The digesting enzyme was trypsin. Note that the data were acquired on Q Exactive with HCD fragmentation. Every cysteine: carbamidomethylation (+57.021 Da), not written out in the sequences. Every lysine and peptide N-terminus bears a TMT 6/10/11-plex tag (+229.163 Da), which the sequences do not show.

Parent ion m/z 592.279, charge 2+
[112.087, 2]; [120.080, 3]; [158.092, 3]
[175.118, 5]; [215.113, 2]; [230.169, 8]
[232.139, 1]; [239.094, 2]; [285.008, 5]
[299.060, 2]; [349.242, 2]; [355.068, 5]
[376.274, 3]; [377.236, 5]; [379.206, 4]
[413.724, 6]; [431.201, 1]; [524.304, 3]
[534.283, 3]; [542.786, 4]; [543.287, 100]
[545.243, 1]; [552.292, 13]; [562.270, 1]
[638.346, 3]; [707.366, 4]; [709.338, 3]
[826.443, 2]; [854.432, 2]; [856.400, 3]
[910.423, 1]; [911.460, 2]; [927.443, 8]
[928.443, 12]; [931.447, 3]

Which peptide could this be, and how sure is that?
FFNS(+79.97)FGR 99%

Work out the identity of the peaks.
{"imm R-NH3": 112.087, "imm F": 120.080, "y1-NH3": 158.092, "y1": 175.118, "y2-NH3": 215.113, "cleaved tag": 230.169, "y2": 232.139, "a1": 349.242, "b1": 377.236, "y3": 379.206, "b2": 524.304, "parent-H3PO4 2+": 543.287, "y5-H3PO4": 562.270, "b3": 638.346, "b4-H3PO4": 707.366, "y6-H3PO4": 709.338, "b5-H3PO4": 854.432, "b6-H3PO4": 911.460}

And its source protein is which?
Chaperone protein HtpG (htpG, Q97E05), residues 379 to 385.

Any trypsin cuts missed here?
Missed cleavages: none.

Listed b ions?
b1, b2 and b3.